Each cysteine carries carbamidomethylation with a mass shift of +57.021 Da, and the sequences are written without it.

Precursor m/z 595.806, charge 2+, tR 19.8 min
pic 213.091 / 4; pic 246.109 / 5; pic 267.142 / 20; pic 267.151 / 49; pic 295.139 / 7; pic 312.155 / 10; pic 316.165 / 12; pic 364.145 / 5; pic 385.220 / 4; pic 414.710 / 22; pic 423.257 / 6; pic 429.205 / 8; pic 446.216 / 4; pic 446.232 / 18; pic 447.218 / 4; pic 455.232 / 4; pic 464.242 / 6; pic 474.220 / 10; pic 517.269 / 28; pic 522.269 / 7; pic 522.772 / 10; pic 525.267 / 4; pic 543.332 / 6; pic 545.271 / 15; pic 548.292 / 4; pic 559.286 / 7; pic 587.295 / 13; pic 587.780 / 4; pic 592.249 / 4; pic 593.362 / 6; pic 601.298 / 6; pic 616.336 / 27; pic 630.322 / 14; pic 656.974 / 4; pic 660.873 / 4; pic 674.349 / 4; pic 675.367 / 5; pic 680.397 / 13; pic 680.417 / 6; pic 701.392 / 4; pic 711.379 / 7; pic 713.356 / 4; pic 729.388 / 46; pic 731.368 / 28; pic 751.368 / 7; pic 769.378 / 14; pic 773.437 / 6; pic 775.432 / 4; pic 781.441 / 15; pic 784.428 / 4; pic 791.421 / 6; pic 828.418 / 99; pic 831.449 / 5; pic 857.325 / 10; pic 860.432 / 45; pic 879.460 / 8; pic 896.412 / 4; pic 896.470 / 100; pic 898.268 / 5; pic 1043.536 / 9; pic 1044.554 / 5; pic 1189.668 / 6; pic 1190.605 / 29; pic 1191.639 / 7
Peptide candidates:
1. FFN[+0.9840]TSGLLYK - 0.99
Elemental formula: C58H83N11O16
Calculated mass: 1189.6019 Da
Cleavages seen: 6 of 9
Protein: Arsenate reductase and related (Amuc_0237, B2UMD1)
Residues: 57-66
Organism: Akkermansia muciniphila
Stretches of unproven order: G6-L7, L8-K10
What each peak is: internal TSG 246.109 | a2 267.151 | b2 295.139 | y3 423.257 | y9++ 522.269 | prec-NH3++ 587.295 | y5 593.362 | y6 680.397 | y7 781.441 | y8 896.470 | y9 1043.536 | prec 1190.605

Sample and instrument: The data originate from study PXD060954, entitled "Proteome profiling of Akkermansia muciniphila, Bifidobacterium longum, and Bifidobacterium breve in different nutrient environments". The material is from Akkermansia muciniphila ATCC BAA-835. Sample conditions: strain: ATCC BAA-835; treatment: monoculture; medium: BHI base medium; material: cell pellet; time: 24 h. Digestion enzyme: trypsin. For these measurements the instrument was timsTOF Pro.